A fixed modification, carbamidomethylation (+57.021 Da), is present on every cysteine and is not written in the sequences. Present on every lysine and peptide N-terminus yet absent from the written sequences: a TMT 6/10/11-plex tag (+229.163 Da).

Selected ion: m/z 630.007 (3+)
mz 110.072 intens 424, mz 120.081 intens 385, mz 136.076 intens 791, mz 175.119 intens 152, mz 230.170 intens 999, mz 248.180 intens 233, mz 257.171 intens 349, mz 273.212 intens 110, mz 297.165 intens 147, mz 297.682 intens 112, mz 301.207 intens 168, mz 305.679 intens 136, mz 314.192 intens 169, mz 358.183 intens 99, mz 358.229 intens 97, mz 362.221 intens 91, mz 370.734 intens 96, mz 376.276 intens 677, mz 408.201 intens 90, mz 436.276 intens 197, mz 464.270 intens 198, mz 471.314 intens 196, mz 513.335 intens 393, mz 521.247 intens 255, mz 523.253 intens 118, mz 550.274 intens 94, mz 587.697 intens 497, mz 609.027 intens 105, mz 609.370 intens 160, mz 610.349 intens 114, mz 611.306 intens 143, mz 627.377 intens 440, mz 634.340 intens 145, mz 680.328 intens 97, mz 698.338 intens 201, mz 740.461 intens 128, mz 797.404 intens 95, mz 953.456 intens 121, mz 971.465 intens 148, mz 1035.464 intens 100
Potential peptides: {"AYM(ox)SYSSLINHK": "confident, 99%"}
Modified residues: oxidation on M3; Calculated monoisotopic mass: 1886.9966 Da; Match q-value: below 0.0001; Protein: Zinc finger protein 62 (Zfp62, Q8C827); Position in protein: 195-206
Explained peaks: imm(H) = 110.072 | imm(Y) = 136.076 | whole tag = 230.170 | y2(2+) = 257.171 | a1 = 273.212 | b1 = 301.207 | y3-NH3(2+) = 305.679 | y3(2+) = 314.192 | y4-NH3(2+) = 362.221 | y4(2+) = 370.734 | y1 = 376.276 | a2 = 436.276 | b2 = 464.270 | y2 = 513.335 | y3-H2O = 609.370 | y3-NH3 = 610.349 | b3 = 611.306 | y3 = 627.377 | b4-CH4SO = 634.340 | b4-H2O = 680.328 | b4 = 698.338 | y4 = 740.461 | b5-CH4SO = 797.404 | b7-CH4SO = 971.465 | b7 = 1035.464

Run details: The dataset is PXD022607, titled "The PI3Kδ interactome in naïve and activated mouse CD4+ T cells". Organism: Mus musculus. Experimental condition: material: CD4+ T cell blasts; extract: streptavidin affinity purification; mixed: p110δ-AviTag vs control pull-down, unstimulated vs TCR-stimulated. Peptides were generated by digestion with trypsin. Instrument: Q Exactive Plus; fragmentation: HCD.